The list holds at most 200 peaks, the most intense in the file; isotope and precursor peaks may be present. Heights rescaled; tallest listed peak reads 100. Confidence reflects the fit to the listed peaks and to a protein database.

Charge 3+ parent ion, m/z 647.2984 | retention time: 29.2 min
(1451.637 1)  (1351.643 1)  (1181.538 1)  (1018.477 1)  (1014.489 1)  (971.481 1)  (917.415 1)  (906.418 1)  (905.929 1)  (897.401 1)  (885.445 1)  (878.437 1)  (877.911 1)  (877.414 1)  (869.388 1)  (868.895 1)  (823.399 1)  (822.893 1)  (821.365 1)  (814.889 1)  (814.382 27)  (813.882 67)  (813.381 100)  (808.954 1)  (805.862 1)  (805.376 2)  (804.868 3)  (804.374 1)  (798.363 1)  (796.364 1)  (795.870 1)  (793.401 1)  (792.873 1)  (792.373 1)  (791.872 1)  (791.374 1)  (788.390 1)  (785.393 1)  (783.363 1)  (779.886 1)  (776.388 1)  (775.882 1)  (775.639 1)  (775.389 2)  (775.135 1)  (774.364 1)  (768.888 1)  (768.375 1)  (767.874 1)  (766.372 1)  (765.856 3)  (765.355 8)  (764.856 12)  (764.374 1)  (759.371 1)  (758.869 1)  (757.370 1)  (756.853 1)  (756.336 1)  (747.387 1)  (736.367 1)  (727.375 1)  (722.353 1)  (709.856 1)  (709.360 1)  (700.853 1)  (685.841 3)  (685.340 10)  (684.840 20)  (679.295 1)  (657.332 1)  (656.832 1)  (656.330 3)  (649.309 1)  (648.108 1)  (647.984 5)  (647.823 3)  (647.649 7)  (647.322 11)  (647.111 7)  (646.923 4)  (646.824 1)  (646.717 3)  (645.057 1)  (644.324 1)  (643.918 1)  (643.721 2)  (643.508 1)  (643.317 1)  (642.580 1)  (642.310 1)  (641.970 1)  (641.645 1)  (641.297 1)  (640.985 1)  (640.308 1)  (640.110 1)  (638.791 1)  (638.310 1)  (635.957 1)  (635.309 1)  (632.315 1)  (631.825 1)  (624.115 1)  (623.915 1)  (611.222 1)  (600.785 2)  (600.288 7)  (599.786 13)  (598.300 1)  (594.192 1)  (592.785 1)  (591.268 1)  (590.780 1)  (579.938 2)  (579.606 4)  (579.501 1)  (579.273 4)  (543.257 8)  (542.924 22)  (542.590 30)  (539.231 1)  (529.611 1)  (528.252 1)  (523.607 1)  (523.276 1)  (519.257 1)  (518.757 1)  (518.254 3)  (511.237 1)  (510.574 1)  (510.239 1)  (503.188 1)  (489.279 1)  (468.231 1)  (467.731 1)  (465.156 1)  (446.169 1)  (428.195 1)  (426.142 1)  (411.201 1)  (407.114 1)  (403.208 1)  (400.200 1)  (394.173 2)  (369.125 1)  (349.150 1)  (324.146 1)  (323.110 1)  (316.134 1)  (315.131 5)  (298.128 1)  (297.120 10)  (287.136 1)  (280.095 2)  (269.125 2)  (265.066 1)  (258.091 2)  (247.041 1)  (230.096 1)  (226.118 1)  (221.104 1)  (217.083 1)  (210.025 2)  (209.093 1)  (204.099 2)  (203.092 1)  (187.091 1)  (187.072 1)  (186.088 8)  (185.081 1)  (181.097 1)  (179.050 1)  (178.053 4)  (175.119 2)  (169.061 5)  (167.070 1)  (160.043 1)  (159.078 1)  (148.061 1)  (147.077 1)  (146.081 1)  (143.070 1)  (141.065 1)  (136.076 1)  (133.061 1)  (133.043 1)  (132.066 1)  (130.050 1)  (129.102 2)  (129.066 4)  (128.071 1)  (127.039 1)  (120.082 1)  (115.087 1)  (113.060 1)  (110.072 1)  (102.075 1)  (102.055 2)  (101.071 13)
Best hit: EGQPC[+57.0215]GIYTERC[+57.0215]GSGLR
Probability correct: 0.99
Error: +3.0 ppm
Backbone bonds with an ion: 13 of 16
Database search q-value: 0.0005
Species: Homo sapiens
Residues the ladder does not order: G13-L16
Peak annotations: imm. Q 101.071; a_1 102.055; imm. Q iso1 102.075; imm. C(cam) 133.043; imm. Y 136.076; a_2 159.078; b_2-H2O 169.061; y_1 175.119; int GQ 186.088; b_2 187.072; int GQ iso1 187.091; int QP 226.118; int PC[+57.0215]-CO 230.096; int PC[+57.0215] 258.091; a_3 287.136; b_3-H2O 297.120; b_3 315.131; b_3 iso1 316.134; b_4-H2O 394.173; y_7 2+ 403.208; int PC[+57.0215]GI 428.195; y_8 2+ 467.731; y_8 2+ iso1 468.231; y_5 489.279; y_9 2+ 518.254; y_9 2+ iso1 518.757; y_9 2+ iso2 519.257; y_14 3+ 542.590; y_14 3+ iso1 542.924; y_14 3+ iso2 543.257; y_10-H2O 2+ 590.780; y_10-NH3 2+ 591.268; y_10 2+ 599.786; y_10 2+ iso1 600.288; y_10 2+ iso2 600.785; b_6-H2O 611.222; prec-H2O 3+ 641.297; y_6 649.309; y_11 2+ 656.330; y_11 2+ iso1 656.832; y_11 2+ iso2 657.332; y_12 2+ 684.840; y_12 2+ iso1 685.340; y_12 2+ iso2 685.841; y_13-NH3 2+ 756.336; y_13 2+ 764.856; y_13 2+ iso1 765.355; y_13 2+ iso2 765.856; y_7-NH3 788.390; y_14-H2O 2+ 804.374; y_14-NH3 2+ 804.868; y_14-NH3 2+ iso1 805.376; y_14 2+ 813.381; y_14 2+ iso1 813.882; y_14 2+ iso2 814.382; y_14 2+ iso3 814.889; y_15-NH3 2+ 868.895; y_15 2+ 877.414; y_15 2+ iso1 877.911; y_16-NH3 2+ 897.401; y_16 2+ 905.929; y_9-NH3 1018.477; y_10-NH3 1181.538; y_12-NH3 1351.643

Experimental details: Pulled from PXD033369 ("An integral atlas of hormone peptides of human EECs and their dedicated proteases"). Sample: Homo sapiens. Recorded for this sample: genotype: wild type. Peptides analyzed as is, no protease digest. MS used: Orbitrap Exploris 480.